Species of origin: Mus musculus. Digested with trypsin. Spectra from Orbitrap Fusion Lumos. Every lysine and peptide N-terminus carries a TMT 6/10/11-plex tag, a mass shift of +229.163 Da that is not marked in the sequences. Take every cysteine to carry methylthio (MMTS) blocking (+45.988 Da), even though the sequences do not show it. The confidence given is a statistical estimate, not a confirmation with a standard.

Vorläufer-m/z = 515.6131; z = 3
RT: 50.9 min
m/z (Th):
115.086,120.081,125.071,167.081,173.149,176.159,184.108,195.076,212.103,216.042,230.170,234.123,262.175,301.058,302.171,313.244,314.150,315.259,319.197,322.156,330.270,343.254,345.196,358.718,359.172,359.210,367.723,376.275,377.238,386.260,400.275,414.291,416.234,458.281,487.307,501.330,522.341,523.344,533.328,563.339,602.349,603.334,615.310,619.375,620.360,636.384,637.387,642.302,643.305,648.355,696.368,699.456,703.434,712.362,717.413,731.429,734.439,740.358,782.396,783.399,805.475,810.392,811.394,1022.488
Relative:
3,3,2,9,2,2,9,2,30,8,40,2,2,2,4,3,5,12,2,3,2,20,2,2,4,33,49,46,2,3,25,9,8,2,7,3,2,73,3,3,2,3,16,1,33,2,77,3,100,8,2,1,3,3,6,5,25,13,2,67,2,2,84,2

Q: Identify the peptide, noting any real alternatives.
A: IGY(ph)PAPNFK (confidence 99%)

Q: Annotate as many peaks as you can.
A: 376.28 [y1] | 523.34 [y2] | 262.18 [y2^2] | 637.39 [y3] | 319.20 [y3^2] | 734.44 [y4] | 367.72 [y4^2] | 805.48 [y5] | 343.25 [b1] | 400.28 [b2] | 643.31 [b3] | 740.36 [b4] | 811.39 [b5] | 1022.49 [b7] | 619.38 [y3-H2O] | 620.36 [y3-NH3] | 717.41 [y4-NH3] | 359.21 [y4-NH3^2] | 315.26 [a1] | 615.31 [a3] | 712.36 [a4] | 783.40 [a5] | 184.11 [int. PN-CO] | 212.10 [int. PN] | 301.06 [int. GY(ph)] | 359.17 [int. PNF] | 120.08 [imm F] | 216.04 [imm Y(ph)] | 230.17 [cleaved tag]

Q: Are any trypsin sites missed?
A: No missed cleavages.

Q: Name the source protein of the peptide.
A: Peroxiredoxin-1 (Prdx1, P35700), residues 8 to 16.

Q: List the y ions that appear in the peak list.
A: y1, y2, y3, y4 and y5.

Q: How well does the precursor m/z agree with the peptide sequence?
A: Theory gives m/z 515.6141; the error is then -2.0 ppm.